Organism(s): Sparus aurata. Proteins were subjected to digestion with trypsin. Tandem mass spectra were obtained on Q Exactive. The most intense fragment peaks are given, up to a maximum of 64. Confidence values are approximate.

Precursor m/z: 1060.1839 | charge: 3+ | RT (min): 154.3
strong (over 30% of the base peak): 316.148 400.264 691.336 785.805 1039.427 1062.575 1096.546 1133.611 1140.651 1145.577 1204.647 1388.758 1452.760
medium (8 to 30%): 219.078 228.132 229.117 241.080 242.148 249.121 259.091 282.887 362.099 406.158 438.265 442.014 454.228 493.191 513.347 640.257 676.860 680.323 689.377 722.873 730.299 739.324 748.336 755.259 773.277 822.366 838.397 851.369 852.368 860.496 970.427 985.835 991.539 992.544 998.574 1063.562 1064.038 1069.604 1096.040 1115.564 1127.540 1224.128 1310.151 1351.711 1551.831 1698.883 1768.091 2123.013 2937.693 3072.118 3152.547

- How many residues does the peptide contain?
  29 amino acid residues.

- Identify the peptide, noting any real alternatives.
  SLDMDGNGVVSFEEFVTFAAAMTM[Oxidation]VLPRK (0.98)

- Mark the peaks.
  316.148  b3
362.099  internal DMD
400.264  y3
406.158  internal FEE
493.191  internal SFEE
513.347  y4
773.277  b8-NH3
860.496  y7
970.427  b10-H2O
991.539  y8
992.544  y8 M+1
998.574  y9-CH4SO
1062.575  y9
1064.038  y19-CH4SO++
1069.604  y10-CH4SO
1096.040  y19++
1096.546  y19++ M+1
1133.611  y10
1140.651  y11-CH4SO
1145.577  y20++
1204.647  y11
1351.711  y12
1388.758  y13-CH4SO
1452.760  y13
1551.831  y14
1698.883  y15